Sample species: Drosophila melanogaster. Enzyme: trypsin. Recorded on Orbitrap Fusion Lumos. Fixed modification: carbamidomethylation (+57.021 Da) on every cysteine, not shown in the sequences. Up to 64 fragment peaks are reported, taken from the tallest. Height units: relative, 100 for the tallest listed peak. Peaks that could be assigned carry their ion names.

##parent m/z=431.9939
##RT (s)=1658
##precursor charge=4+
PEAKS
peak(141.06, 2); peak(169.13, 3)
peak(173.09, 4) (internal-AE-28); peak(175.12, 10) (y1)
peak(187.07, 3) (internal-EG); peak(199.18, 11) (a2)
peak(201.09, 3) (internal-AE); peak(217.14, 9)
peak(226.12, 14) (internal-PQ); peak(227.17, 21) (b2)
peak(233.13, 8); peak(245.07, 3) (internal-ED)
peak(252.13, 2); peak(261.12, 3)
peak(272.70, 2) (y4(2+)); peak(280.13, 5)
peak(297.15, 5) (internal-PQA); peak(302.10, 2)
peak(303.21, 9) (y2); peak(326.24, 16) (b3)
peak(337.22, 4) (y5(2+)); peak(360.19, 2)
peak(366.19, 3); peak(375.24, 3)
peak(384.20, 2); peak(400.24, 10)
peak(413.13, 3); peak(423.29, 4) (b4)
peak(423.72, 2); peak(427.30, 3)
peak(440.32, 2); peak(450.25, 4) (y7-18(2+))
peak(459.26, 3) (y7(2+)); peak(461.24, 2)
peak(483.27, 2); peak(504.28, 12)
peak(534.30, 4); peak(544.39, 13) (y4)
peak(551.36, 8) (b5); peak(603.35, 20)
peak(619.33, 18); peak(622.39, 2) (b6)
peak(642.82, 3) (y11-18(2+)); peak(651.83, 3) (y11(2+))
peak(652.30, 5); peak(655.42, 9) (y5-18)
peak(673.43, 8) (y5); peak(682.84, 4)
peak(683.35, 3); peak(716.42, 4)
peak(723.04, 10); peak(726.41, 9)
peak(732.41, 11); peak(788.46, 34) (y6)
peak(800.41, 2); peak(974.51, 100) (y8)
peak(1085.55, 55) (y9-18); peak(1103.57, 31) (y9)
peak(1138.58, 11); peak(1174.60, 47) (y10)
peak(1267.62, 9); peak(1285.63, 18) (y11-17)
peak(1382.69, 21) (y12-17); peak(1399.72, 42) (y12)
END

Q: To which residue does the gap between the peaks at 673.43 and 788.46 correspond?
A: A gap of 115.03 fits aspartate (D), residue mass 115.03.

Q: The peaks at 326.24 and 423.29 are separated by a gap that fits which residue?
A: The observed gap, 97.05, agrees with the residue mass of proline (P), 97.05.

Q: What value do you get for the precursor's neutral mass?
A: A neutral mass of 1723.946 Da follows from (m/z − 1.00728) × 4.

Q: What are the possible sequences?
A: LLVPQAEGEDELKKR - 99%